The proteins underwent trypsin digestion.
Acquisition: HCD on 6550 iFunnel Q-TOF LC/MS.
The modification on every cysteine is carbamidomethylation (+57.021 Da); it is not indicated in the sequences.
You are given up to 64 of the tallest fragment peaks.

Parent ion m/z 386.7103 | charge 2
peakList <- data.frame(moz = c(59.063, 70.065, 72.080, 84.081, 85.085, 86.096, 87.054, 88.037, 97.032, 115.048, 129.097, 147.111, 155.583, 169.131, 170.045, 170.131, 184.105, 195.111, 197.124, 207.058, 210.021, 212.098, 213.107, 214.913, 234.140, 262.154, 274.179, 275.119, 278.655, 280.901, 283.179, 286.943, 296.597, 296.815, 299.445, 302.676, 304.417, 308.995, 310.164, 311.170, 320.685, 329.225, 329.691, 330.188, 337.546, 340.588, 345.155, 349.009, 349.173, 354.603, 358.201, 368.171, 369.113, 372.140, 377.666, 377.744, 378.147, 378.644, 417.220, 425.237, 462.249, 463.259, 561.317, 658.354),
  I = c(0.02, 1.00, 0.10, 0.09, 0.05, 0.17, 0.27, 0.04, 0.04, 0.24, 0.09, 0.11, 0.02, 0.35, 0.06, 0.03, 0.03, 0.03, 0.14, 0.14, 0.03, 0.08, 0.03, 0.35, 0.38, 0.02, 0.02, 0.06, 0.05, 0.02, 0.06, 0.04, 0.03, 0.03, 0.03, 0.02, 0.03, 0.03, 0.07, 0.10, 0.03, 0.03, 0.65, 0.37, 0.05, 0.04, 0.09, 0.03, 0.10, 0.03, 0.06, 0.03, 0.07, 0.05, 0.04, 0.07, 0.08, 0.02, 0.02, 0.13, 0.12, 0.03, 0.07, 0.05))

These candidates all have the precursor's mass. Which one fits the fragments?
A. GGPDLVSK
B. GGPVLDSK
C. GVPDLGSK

B fits best. The matched b and y ions number 5 for A, 8 for B and 2 for C.

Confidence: 0.99
Peak identities: {"Imm-P": 70.065, "y_6^2": 329.691, "y_2": 234.140, "a_2": 87.054, "b_2": 115.048, "Imm-L/I": 86.096, "int PVLD": 425.237, "y_4": 462.249, "y_1": 147.111, "b_4": 311.170, "y_3": 349.173, "Imm-V": 72.080, "Imm-K-NH3": 84.081, "b_3": 212.098, "y_5": 561.317, "y_7^2": 358.201, "a_3": 184.105, "y_6-H2O^2": 320.685}